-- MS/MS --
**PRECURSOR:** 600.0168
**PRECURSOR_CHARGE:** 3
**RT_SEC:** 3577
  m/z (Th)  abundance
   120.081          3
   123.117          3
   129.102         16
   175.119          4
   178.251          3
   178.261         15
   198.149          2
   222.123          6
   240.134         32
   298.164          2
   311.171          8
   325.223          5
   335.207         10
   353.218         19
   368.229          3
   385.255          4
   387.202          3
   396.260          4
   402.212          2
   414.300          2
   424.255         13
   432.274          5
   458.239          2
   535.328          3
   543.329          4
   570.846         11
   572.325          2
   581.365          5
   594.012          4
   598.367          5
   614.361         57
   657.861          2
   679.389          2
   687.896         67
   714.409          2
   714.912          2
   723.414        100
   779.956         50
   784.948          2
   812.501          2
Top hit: (-17.03)-QKIAFSATRTINVPLR (99%)
PTMs: cyclisation to pyroglutamate on the N-terminus
Calculated mass: 1797.0261 Da
Precursor mass error: +1.4 ppm
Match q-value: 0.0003
Protein match: Complement C1q subcomponent subunit B (C1QB, P02746)
Residues: 120-135
Protein's organism: Homo sapiens
Ions assigned: 120.081 (immonium F); 175.119 (y1); 222.123 (b2-H2O); 240.134 (b2); 311.171 (internal NVP); 325.223 (a3); 335.207 (b3-H2O); 353.218 (b3); 368.229 (y3-NH3); 385.255 (y3); 396.260 (a4); 424.255 (b4); 535.328 (y9(2+)); 570.846 (y10(2+)); 594.012 (parent-H2O(3+)); 598.367 (y5); 614.361 (y11(2+)); 657.861 (b12(2+)); 679.389 (y12-NH3(2+)); 687.896 (y12(2+)); 714.409 (y13-H2O(2+)); 714.912 (y13-H2O(2+) M+1); 723.414 (y13(2+)); 779.956 (y14(2+)); 812.501 (y7)

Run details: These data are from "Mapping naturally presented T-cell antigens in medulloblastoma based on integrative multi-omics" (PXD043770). The sample was prepared from Homo sapiens. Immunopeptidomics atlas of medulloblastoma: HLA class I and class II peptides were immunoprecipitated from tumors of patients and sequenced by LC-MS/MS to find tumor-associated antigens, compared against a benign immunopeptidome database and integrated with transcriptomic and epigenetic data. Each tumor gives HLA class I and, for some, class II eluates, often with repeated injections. No protease was added before measurement. These are HCD spectra acquired on Orbitrap Fusion Lumos.